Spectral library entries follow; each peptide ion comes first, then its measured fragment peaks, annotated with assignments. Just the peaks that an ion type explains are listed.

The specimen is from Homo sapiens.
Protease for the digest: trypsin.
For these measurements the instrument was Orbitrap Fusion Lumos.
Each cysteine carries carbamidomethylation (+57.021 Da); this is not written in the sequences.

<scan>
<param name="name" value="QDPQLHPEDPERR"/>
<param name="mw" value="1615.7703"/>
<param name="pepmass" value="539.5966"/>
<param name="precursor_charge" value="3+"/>
<x>687.351 574.794 557.317 534.259 533.924 533.590 449.722 331.220 279.161 226.082 175.118</x>
<int>1000 269 368 412 284 262 504 305 995 257 710</int>
<ann>"y11^2+" "y9^2+" "y4" "precursor-NH3^3+ M+1" "precursor-NH3^3+" "precursor-H2O^3+" "y7^2+" "y2" "y4^2+" "b2-H2O" "y1"</ann>
</scan>
Match probability: 99%

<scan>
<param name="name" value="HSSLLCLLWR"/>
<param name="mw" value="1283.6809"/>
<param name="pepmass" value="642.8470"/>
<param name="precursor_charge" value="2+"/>
<x>1147.625 1060.596 973.564 860.480 747.395 633.844 225.098 207.089 175.119</x>
<int>1000 612 249 301 213 485 689 162 277</int>
<ann>"y9" "y8" "y7" "y6" "y5" "precursor-H2O^2+" "b2" "b2-H2O" "y1"</ann>
</scan>
Match probability: 99%

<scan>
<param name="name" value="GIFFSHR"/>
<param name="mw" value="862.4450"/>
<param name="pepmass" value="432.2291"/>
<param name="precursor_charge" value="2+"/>
<x>693.346 546.279 529.258 399.210 382.181 372.167 347.176 318.180 312.178 295.148 273.644 175.119 171.112 158.092 143.117 120.080 110.071</x>
<int>972 698 59 581 60 37 137 56 76 73 83 592 123 47 972 1000 97</int>
<ann>"y5" "y4" "y4-NH3" "y3" "y3-NH3" "internal FSH" "y5^2+" "b3" "y2" "y2-NH3" "y4^2+" "y1" "b2" "y1-NH3" "a2" "immonium F" "immonium H"</ann>
</scan>
Match probability: 99%